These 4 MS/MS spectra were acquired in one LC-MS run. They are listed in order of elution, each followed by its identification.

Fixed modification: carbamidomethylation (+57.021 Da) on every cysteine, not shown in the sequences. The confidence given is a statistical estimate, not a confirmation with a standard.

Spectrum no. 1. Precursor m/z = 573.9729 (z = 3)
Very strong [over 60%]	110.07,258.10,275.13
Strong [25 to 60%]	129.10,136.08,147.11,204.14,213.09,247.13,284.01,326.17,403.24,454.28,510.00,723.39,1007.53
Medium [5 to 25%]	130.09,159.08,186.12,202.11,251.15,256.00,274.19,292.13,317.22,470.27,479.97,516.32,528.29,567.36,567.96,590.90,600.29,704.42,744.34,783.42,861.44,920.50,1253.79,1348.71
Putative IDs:
- HHPDLLSDTHLHLGK (prob. 99%)
Modified residues: none
Calculated mass: 1718.8853 Da
Error: +6.7 ppm
Species: Homo sapiens
Residues whose order the peaks leave open: P3-L5
Matched peaks: 147.11 [y1], 204.14 [y2], 317.22 [y3], 454.28 [y4], 567.36 [y5], 704.42 [y6], 403.24 [y7++], 920.50 [y8], 1007.53 [y9], 723.39 [y13++], 528.29 [y14+++], 275.13 [b2], 600.29 [b5], 129.10 [y1-H2O], 130.09 [y1-NH3], 186.12 [y2-H2O], 247.13 [a2], 567.96 [prec-H2O+++], 213.09 [internal-PD], 251.15 [internal-HL], 326.17 [internal-PDL], 110.07 [imm(H)]

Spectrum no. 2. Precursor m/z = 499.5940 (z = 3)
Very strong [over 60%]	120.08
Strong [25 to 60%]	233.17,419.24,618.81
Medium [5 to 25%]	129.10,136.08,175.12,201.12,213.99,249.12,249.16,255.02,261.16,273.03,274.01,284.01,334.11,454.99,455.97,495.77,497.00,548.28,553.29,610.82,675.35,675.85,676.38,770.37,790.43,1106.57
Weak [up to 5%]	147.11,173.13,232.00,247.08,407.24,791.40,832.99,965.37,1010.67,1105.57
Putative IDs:
- FIMDSLNKEPFR (prob. 99%)
Modified residues: none
Calculated mass: 1495.7493 Da
Error: +7.2 ppm
Species: Homo sapiens
Residues whose order the peaks leave open: S5-L6, P10-F11
Matched peaks: 175.12 [y1], 419.24 [y3], 548.28 [y4], 676.38 [y5], 790.43 [y6], 495.77 [y8++], 1105.57 [y9], 553.29 [y9++], 618.81 [y10++], 675.35 [y11++], 261.16 [b2], 233.17 [a2], 173.13 [internal-SL-CO], 201.12 [internal-SL], 247.08 [internal-MD], 334.11 [internal-MDS], 120.08 [imm(F)], 675.85 [y11++ iso1], 1106.57 [y9 iso1]

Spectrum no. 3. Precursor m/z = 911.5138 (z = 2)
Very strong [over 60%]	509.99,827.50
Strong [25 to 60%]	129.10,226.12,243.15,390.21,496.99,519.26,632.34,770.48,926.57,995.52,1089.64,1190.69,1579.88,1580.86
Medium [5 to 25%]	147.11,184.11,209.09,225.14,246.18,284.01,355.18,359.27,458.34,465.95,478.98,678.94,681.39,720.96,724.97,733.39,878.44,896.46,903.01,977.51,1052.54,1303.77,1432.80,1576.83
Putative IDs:
- NKFELTYVGPSQVIVK (prob. 99%)
Modified residues: none
Calculated mass: 1821.0036 Da
Error: +5.2 ppm
Species: Homo sapiens
Residues whose order the peaks leave open: N1-K2, P10-Q12
Matched peaks: 147.11 [y1], 246.18 [y2], 359.27 [y3], 458.34 [y4], 770.48 [y7], 827.50 [y8], 926.57 [y9], 1089.64 [y10], 1190.69 [y11], 1303.77 [y12], 1432.80 [y13], 1579.88 [y14], 243.15 [b2], 390.21 [b3], 519.26 [b4], 632.34 [b5], 733.39 [b6], 896.46 [b7], 995.52 [b8], 1052.54 [b9], 1576.83 [b14], 129.10 [y1-H2O], 225.14 [b2-H2O], 226.12 [b2-NH3], 878.44 [b7-H2O], 977.51 [b8-H2O], 903.01 [prec-NH3++]

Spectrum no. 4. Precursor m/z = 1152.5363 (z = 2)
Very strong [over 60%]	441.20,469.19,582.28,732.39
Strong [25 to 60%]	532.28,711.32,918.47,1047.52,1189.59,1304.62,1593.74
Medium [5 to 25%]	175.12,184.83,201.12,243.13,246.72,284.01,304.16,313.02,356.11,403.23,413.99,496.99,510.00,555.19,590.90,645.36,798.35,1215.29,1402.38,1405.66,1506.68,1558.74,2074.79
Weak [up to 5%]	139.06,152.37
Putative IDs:
- (-17.03)-QEDILESTTDAAEWSLEVER (prob. 99%)
Modified residues: cyclisation to pyroglutamate on the N-terminus
Calculated mass: 2303.0441 Da
Error: +6.0 ppm
Species: Homo sapiens
Residues whose order the peaks leave open: Q1-D3
Matched peaks: 175.12 [y1], 304.16 [y2], 403.23 [y3], 532.28 [y4], 645.36 [y5], 732.39 [y6], 918.47 [y7], 1047.52 [y8], 1189.59 [y10], 1304.62 [y11], 1405.66 [y12], 1593.74 [y14], 356.11 [b3], 469.19 [b4], 582.28 [b5], 711.32 [b6], 798.35 [b7], 441.20 [a4], 201.12 [internal-SL], 243.13 [internal-LE]

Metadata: The sample was prepared from Homo sapiens. The sample was digested using trypsin. Fragmentation used: HCD.